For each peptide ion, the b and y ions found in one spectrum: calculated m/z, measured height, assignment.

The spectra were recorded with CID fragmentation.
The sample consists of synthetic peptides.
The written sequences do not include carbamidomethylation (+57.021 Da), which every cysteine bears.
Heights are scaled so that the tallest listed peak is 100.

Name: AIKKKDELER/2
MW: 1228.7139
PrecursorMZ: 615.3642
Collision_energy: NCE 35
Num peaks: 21
175.119 4 y_1
304.162 2 y_2
313.223 3 b_3
342.724 1 b_6++
395.209 1 y_6++
417.246 11 y_3
441.318 10 b_4
459.256 12 y_7++
523.304 100 y_8++
528.308 7 b_9++
546.288 40 y_4
569.413 12 b_5
579.846 11 y_9++
661.315 42 y_5
684.440 15 b_6
789.410 94 y_6
813.483 6 b_7
917.505 74 y_7
926.567 2 b_8
1045.600 12 y_8
1055.609 21 b_9

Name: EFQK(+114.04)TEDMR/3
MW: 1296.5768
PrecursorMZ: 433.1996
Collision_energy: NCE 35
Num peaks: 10
175.119 1 y_1
275.618 1 y_4++
306.159 4 y_2
326.142 5 y_5++
405.177 1 b_3
421.186 100 y_3
447.211 6 y_6++
511.240 2 y_7++
550.229 11 y_4
651.277 3 y_5

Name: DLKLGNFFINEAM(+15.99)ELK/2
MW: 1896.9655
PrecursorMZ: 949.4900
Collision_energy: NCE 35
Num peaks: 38
357.213 6 b_3
389.239 3 y_3
470.297 4 b_4
482.244 1 y_8++
524.795 4 b_9++
527.319 2 b_5
536.275 15 y_4
555.779 5 y_9++
581.816 3 b_10++
607.312 13 y_5
629.313 6 y_10++
641.362 13 b_6
646.338 1 b_11++
681.856 1 b_12++
686.334 6 y_11++
714.845 2 y_12++
736.355 12 y_6
755.374 4 b_13++
771.387 16 y_13++
788.430 30 b_7
819.895 15 b_14++
835.435 100 y_14++
850.398 58 y_7
876.437 19 b_15++
891.977 15 y_15++
935.499 18 b_8
963.482 25 y_8
1048.583 30 b_9
1110.550 58 y_9
1162.625 10 b_10
1257.618 33 y_10
1291.668 7 b_11
1362.705 5 b_12
1428.683 73 y_12
1509.741 4 b_13
1541.767 1 y_13
1638.783 5 b_14
1751.867 11 b_15

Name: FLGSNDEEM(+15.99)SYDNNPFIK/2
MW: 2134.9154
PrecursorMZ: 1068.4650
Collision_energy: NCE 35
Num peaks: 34
405.213 3 b_4
407.265 9 y_3
504.318 87 y_4
519.256 4 b_5
618.361 23 y_5
634.283 12 b_6
687.306 4 y_11++
732.404 50 y_6
751.827 4 y_12++
763.326 9 b_7
809.341 4 y_13++
847.431 100 y_7
866.362 9 y_14++
892.368 16 b_8
909.878 16 y_15++
994.931 20 y_17++
1010.494 45 y_8
1039.404 20 b_9
1097.526 85 y_9
1126.436 10 b_10
1244.562 61 y_10
1289.499 18 b_11
1373.604 50 y_11
1404.526 30 b_12
1502.647 29 y_12
1518.569 13 b_13
1617.674 21 y_13
1632.612 40 b_14
1729.665 5 b_15
1731.717 11 y_14
1818.749 1 y_15
1875.770 7 y_16
1876.733 9 b_16
1989.817 8 b_17